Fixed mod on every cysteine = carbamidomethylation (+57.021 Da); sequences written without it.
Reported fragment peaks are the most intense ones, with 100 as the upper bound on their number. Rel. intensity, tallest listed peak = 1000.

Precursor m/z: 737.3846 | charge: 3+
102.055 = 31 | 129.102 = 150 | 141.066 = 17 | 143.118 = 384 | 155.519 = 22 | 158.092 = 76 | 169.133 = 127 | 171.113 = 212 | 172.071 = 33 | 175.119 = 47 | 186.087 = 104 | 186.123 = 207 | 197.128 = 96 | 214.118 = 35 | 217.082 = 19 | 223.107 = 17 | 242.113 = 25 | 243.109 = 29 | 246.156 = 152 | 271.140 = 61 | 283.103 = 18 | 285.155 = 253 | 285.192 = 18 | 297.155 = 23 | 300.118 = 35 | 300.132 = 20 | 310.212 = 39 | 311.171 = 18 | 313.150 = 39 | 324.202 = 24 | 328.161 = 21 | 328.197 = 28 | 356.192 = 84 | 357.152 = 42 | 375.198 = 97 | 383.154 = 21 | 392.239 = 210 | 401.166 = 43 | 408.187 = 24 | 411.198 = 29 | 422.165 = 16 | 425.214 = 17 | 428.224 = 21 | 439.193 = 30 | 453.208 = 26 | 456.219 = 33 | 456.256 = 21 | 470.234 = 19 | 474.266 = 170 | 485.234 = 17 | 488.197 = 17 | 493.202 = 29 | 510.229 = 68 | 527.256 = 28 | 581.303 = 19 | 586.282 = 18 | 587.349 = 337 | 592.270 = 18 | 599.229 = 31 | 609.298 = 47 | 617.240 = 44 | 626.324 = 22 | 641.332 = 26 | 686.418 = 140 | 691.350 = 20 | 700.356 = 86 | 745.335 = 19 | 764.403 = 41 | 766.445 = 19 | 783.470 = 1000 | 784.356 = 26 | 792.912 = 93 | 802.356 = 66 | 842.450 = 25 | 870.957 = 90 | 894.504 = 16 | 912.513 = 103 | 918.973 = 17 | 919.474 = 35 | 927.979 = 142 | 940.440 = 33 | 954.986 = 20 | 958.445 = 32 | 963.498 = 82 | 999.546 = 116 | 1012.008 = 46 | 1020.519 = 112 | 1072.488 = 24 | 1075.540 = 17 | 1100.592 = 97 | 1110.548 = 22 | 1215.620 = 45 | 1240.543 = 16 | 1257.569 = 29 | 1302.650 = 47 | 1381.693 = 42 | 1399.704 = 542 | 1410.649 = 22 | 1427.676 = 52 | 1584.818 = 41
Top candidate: AVNANGVGKPSDTSEPVLVEAR
Certainty: firm
Other candidates: none
Chemical formula: C93H156N28O34
Error: -0.9 ppm
Bond coverage: 20 of 21
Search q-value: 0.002
Precursor neutral mass: 2209.132 Da
Order taken from the database: A1-V2
What each peak is: y7 783.470 | y13 1399.704 | a2 143.118 | y5 587.349 | b3 285.155 | b2 171.113 | y7++ 392.239 | GK internal 186.123 | y4 474.266 | y2 246.156 | y18++ 927.979 | y6 686.418 | PV-CO internal 169.133 | y9 999.546 | y20++ 1020.519 | NA internal 186.087 | y8 912.513 | y3 375.198 | y10 1100.592 | PV internal 197.128 | y15++ 792.912 | y17++ 870.957 | y13++ 700.356 | b4 356.192 | y19++ 963.498 | y1-NH3 158.092 | b6-NH3 510.229 | NGV internal 271.140 | b15 1427.676 | b7-NH3 609.298 | y12 1302.650 | y1 175.119 | y20-NH3++ 1012.008 | y11 1215.620 | PSDTSE internal 617.240 | PSDT internal 401.166 | NANG internal 357.152 | y13-H2O 1381.693 | y14++ 764.403 | y15 1584.818 | PVL internal 310.212 | VN internal 214.118 | PSD internal 300.118 | y18-NH3++ 919.474 | NG internal 172.071 | imm E 102.055 | ANG internal 243.109 | a4 328.197 | b6 527.256 | b5-NH3 453.208 | y16++ 842.450 | b7 626.324 | b12 1110.548 | b15-NH3 1410.649 | NGVG internal 328.161 | y4-H2O 456.256 | NAN internal 300.132 | y13-H2O++ 691.350 | y19-NH3++ 954.986 | DT internal 217.082 | y7-NH3 766.445 | b5 470.234 | VGK internal 285.192 | y18-H2O++ 918.973 | PSDTS internal 488.197 | y8-H2O 894.504

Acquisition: The analysed material came from Homo sapiens. Conditions of this sample: material: right atrium biopsy; clinical group: mitral valve regurgitation; fraction: 11. The digestion used trypsin. Instrument and fragmentation method: Q Exactive, HCD.